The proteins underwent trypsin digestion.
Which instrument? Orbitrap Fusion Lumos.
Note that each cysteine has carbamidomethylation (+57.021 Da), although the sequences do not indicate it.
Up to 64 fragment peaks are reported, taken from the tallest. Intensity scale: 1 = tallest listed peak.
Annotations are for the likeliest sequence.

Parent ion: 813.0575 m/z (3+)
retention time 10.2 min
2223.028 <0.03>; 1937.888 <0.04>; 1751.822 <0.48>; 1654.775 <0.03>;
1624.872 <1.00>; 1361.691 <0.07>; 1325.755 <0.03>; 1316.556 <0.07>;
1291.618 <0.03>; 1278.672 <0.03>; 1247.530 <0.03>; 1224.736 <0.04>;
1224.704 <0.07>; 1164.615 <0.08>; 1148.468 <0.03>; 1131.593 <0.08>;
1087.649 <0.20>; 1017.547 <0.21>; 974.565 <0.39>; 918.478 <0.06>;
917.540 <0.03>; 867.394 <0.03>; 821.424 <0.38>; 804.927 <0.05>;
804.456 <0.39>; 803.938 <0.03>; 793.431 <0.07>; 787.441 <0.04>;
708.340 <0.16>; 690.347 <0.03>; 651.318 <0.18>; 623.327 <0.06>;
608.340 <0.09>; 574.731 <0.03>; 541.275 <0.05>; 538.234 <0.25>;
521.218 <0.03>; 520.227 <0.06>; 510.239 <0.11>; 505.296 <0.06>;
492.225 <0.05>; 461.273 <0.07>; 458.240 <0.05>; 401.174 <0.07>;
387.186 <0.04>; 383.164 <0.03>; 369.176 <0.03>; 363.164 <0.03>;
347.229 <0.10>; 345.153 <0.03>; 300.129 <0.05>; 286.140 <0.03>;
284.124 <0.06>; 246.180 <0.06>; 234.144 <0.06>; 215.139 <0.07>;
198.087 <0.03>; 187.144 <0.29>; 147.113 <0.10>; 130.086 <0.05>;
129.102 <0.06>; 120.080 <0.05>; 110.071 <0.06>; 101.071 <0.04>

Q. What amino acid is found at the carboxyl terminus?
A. Lysine [K].

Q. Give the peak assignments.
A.
y1	147.113
y2	234.144
y3	347.229
y5	505.296
y11	1131.593
y12	1291.618
y15	1654.775
y16	1751.822
y18	1937.888
y21	2223.028
b2	215.139
b4	387.186
y1-18	129.102
y1-17	130.086
b4-18	369.176
a2	187.144
GEP internal	284.124
LDG internal	286.140
imm H	110.071

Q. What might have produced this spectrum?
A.
* TLDGIGEPPEHCPETEAVSALSK	0.99